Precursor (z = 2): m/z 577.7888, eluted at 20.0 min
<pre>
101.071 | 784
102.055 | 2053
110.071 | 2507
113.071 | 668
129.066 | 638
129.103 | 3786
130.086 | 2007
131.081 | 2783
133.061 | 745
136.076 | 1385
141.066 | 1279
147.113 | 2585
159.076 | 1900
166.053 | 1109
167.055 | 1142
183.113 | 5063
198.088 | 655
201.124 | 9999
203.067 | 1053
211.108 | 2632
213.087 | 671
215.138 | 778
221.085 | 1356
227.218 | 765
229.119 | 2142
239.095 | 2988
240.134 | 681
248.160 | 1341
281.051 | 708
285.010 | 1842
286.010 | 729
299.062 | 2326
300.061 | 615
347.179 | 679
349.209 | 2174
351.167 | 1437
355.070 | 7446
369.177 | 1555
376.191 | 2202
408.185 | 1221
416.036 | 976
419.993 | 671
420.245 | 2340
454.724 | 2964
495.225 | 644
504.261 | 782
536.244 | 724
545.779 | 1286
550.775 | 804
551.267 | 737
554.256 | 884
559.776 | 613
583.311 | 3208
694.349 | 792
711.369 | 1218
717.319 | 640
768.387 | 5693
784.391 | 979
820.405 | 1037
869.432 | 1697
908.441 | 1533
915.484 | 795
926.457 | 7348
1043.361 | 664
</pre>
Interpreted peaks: 147.113: y1 +K, 248.160: y2 +T, 349.209: y3 +T, 420.245: y4 +A, 583.311: y5 +Y, 711.369: y6 +Q, 768.387: y7 +G, 869.432: y8 +T, 926.457: y9 +G, 229.119: b2 +EV, 129.103: y1-H2O, 130.086: y1-NH3, 694.349: y6-NH3, 347.179: y6-H2O^2, 376.191: y7-NH3^2, 908.441: y9-H2O, 454.724: y9-H2O^2, 504.261: y10-H2O^2, 211.108: b2-H2O, 369.177: b4-H2O, 554.256: b6-H2O, 717.319: b7-H2O, 102.055: a1, 201.124: a2, 131.081: int. GT-CO, 141.066: int. GT-H2O, 159.076: int. GT, 101.071: imm. Q, 136.076: imm. Y
Peptide call: EVGTGQYATTK
Estimated confidence: near certain, 99%
Modified residues: none | Theoretical neutral mass: 1153.5615 Da | Precursor mass error: +1.3 ppm | Intensity explained: 60% | Bonds covered: 9 of 10 | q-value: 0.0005 | Organism: Homo sapiens | Specificity: one end was not made by the enzyme

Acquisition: Derived from Homo sapiens. Conditions of this sample: material: brain; extract: sarkosyl-insoluble fraction; method: label-free LC-MS/MS, Q Exactive Plus. Proteins were subjected to digestion with trypsin. Precursors were fragmented using HCD.